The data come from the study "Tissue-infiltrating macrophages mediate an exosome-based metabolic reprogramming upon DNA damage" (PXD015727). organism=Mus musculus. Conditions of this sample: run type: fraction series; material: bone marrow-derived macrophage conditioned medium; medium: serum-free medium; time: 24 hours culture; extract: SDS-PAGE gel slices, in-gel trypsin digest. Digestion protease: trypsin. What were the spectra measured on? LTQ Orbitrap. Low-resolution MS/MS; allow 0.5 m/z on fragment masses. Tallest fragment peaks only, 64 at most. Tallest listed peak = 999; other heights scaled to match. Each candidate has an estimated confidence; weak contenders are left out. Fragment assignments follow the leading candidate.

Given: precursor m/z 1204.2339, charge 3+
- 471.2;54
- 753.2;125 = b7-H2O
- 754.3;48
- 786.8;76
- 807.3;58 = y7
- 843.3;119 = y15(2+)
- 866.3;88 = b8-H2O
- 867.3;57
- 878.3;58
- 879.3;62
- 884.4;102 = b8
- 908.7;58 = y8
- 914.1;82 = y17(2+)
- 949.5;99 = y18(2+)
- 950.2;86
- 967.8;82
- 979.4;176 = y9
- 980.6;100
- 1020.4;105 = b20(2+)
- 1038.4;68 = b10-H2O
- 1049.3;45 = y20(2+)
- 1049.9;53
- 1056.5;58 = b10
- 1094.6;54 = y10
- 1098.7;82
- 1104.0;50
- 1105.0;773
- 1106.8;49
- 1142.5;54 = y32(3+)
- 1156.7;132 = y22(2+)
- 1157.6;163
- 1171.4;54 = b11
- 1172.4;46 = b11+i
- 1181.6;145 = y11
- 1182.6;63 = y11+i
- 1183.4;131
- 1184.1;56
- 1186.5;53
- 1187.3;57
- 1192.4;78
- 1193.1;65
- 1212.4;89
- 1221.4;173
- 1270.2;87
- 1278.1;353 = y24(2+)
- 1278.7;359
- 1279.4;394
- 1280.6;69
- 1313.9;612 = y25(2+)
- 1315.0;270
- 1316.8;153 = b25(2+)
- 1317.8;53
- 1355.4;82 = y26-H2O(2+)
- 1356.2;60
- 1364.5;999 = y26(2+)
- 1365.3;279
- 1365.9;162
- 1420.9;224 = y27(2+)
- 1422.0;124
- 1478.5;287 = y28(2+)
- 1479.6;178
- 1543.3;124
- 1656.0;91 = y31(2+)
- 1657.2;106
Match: EGNPEEDITADQTNAQAAALYKVSDATGQM[Oxidation]NLTK, probability 99%
Calculated mass: 3609.6741 Da
Mass error: +1.6 ppm
Intensity explained: 49%
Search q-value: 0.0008
Source protein: Macrophage-capping protein (Capg, Q99LB4)
Position in protein: 233-266
Organism: Mus musculus
Order not fixed by the main ion series: E1-G2, P4-E6, T13-N14, A15-Q16, Y21-V23, G28-K34